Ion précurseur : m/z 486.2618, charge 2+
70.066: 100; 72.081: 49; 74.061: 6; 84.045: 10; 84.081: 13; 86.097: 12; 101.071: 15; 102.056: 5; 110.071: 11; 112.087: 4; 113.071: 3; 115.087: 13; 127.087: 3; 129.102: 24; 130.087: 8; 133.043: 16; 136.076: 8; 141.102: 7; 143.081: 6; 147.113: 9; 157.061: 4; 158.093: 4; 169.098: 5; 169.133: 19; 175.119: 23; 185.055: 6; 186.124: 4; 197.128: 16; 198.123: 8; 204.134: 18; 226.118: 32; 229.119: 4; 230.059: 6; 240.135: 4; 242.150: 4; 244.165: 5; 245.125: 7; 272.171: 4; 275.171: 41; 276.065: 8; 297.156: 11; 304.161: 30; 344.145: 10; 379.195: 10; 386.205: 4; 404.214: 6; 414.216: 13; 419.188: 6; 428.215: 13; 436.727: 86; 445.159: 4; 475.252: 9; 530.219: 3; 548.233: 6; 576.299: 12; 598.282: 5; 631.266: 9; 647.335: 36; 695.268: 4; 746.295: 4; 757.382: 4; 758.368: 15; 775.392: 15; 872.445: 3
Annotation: 204.134 is y1+ +K(+57.02) | 275.171 is y2+ +A | 404.214 is y3+ +E | 475.252 is y4+ +A | 576.299 is y5+ +T | 647.335 is y6+ +A | 775.392 is y7+ +Q | 872.445 is y8+ +P | 436.727 is y8++ | 197.128 is b2+ +VP | 186.124 is y1-H2O+ | 386.205 is y3-H2O+ | 757.382 is y7-H2O+ | 758.368 is y7-NH3+ | 428.215 is y8-NH3++ | 379.195 is b4-NH3+ | 169.133 is a2+ | 198.123 is int(PQ-CO) | 226.118 is int(PQ) | 297.156 is int(PQA) | 598.282 is int(PQATAE) | 70.066 is immonium P | 72.081 is immonium V | 74.061 is immonium T | 84.045 is immonium E-H2O | 101.071 is immonium Q | 102.056 is immonium E
First choice: VPQATAEAK(+57.02) [long shot]; else VPQATAE(+57.02)AK [long shot]
Too few site-determining ions to place the modification firmly.
Measured neutral mass: 970.509 Da

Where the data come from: Biological source: Mus musculus. Sample conditions: genotype: wild type. Digestion was done with trypsin. Instrument: Q Exactive Plus, HCD.